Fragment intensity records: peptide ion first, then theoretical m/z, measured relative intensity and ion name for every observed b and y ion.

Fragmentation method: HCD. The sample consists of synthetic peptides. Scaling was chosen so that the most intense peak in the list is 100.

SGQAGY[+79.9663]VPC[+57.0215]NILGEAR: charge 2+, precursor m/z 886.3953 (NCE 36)
<pre>
(145.06 6) <b2>
(175.12 5) <y1>
(246.16 13) <y2>
(273.12 16) <b3>
(344.16 7) <b4>
(375.20 2) <y3>
(401.18 3) <b5>
(432.22 10) <y4>
(515.26 2) <y9(2+)>
(545.30 10) <y5>
(644.21 7) <b6>
(658.39 4) <y6>
(743.28 2) <b7>
(772.43 6) <y7>
(932.46 4) <y8>
(1029.51 100) <y9>
(1128.58 20) <y10>
(1371.61 3) <y11>
(1428.63 11) <y12>
(1499.67 4) <y13>
</pre>

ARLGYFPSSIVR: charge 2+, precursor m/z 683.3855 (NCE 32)
<pre>
(175.12 100) <y1>
(228.15 31) <b2>
(274.19 5) <y2>
(329.70 3) <y6(2+)>
(341.23 6) <b3>
(387.27 4) <y3>
(398.25 4) <b4>
(403.22 8) <b7(2+)>
(446.74 3) <b8(2+)>
(561.31 13) <b5>
(647.87 8) <y11(2+)>
(658.39 92) <y6>
(708.38 47) <b6>
(805.46 47) <y7>
(892.47 10) <b8>
(968.52 25) <y8>
(979.50 38) <b9>
(1025.54 69) <y9>
(1092.58 32) <b10>
(1138.63 80) <y10>
(1191.65 39) <b11>
</pre>

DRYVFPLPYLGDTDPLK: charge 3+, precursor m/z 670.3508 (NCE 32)
<pre>
(147.11 7) <y1>
(260.20 3) <y2>
(272.14 2) <b2>
(341.17 5) <b5(2+)>
(357.25 42) <y3>
(389.70 17) <b6(2+)>
(429.73 1) <y8(2+)>
(435.20 2) <b3>
(446.24 3) <b7(2+)>
(472.28 3) <y4>
(494.77 8) <b8(2+)>
(534.27 18) <b4>
(559.79 23) <y10(2+)>
(573.32 15) <y5>
(576.30 1) <b9(2+)>
(681.34 100) <b5>
(688.35 7) <y6>
(745.37 55) <y7>
(778.39 4) <b6>
(858.46 38) <y8>
(875.43 1) <b15(2+)>
(891.47 83) <b7>
(1021.52 20) <y9>
(1118.57 48) <y10>
(1151.59 11) <b9>
(1231.66 1) <y11>
</pre>

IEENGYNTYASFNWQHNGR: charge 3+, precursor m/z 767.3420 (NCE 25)
<pre>
(232.14 2) <y2>
(243.13 46) <b2>
(346.18 3) <y3>
(372.18 9) <b3>
(483.24 6) <y4>
(486.22 3) <b4>
(543.24 2) <b5>
(573.27 6) <y9(2+)>
(608.78 9) <y10(2+)>
(611.30 6) <y5>
(690.32 12) <y11(2+)>
(740.84 15) <y12(2+)>
(797.38 3) <y6>
(797.86 38) <y13(2+)>
(879.39 17) <y14(2+)>
(907.90 40) <y15(2+)>
(911.42 7) <y7>
(964.92 51) <y16(2+)>
(1029.45 100) <y17(2+)>
(1058.49 3) <y8>
(1093.97 30) <y18(2+)>
(1145.52 11) <y9>
(1216.56 10) <y10>
(1379.62 3) <y11>
</pre>

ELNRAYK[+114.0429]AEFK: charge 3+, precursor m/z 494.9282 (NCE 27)
<pre>
(147.11 16) <y1>
(294.18 51) <y2>
(368.70 10) <y5(2+)>
(423.22 13) <y3>
(450.23 7) <y6(2+)>
(485.75 2) <y7(2+)>
(494.26 80) <y4>
(495.26 51) <b7(2+)>
(513.28 3) <b4>
(563.80 16) <y8(2+)>
(584.32 6) <b5>
(595.30 1) <b9(2+)>
(620.83 100) <y9(2+)>
(677.37 23) <y10(2+)>
(736.40 44) <y5>
(747.38 24) <b6>
(899.46 11) <y6>
(970.50 3) <y7>
(1060.55 2) <b8>
</pre>

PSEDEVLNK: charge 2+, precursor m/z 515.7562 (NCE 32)
<pre>
(147.11 39) <y1>
(185.09 24) <b2>
(261.16 41) <y2>
(314.13 7) <b3>
(374.24 27) <y3>
(429.16 17) <b4>
(473.31 9) <y4>
(558.20 26) <b5>
(602.35 14) <y5>
(657.27 23) <b6>
(717.38 21) <y6>
(770.36 6) <b7>
(846.42 36) <y7>
(933.45 100) <y8>
</pre>

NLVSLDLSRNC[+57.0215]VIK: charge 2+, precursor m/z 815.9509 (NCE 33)
<pre>
(147.11 30) <y1>
(228.13 100) <b2>
(260.20 25) <y2>
(327.20 52) <b3>
(359.27 4) <y3>
(414.23 9) <b4>
(495.28 4) <y8(2+)>
(519.30 3) <y4>
(556.81 3) <b10(2+)>
(609.34 3) <y10(2+)>
(633.34 4) <y5>
(636.82 12) <b11(2+)>
(642.35 4) <b6>
(652.85 16) <y11(2+)>
(686.36 3) <b12(2+)>
(702.39 32) <y12(2+)>
(758.93 6) <y13(2+)>
(789.44 4) <y6>
(876.47 16) <y7>
(989.56 29) <y8>
(998.56 5) <b9>
(1104.58 34) <y9>
(1112.61 6) <b10>
(1217.67 17) <y10>
(1272.64 9) <b11>
(1304.70 90) <y11>
(1371.70 21) <b12>
(1403.77 32) <y12>
(1484.79 13) <b13>
</pre>

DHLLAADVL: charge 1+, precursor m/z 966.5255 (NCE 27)
<pre>
(253.09 29) <b2>
(366.18 76) <b3>
(479.26 63) <b4>
(550.30 72) <b5>
(601.36 6) <y6>
(621.34 52) <b6>
(714.44 4) <y7>
(736.36 93) <b7>
(835.43 100) <b8>
(851.50 4) <y8>
</pre>

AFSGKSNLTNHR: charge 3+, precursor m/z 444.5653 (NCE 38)
<pre>
(156.59 2) <y2(2+)>
(175.12 60) <y1>
(213.61 2) <y3(2+)>
(219.11 15) <b2>
(264.14 2) <y4(2+)>
(312.18 21) <y2>
(320.68 2) <y5(2+)>
(421.22 3) <y7(2+)>
(426.22 31) <y3>
(485.26 11) <y8(2+)>
(513.78 9) <y9(2+)>
(527.27 67) <y4>
(557.29 15) <y10(2+)>
(640.35 28) <y5>
(692.34 3) <b7>
(754.40 37) <y6>
(841.43 100) <y7>
(969.52 3) <y8>
(1026.54 4) <y9>
</pre>

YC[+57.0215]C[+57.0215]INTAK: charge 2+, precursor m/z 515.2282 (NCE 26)
<pre>
(147.11 6) <y1>
(218.15 4) <y2>
(319.20 5) <y3>
(324.10 36) <b2>
(353.68 2) <y6(2+)>
(433.24 15) <y4>
(433.70 37) <y7(2+)>
(484.13 7) <b3>
(546.32 16) <y5>
(597.22 1) <b4>
(706.36 100) <y6>
(866.39 36) <y7>
</pre>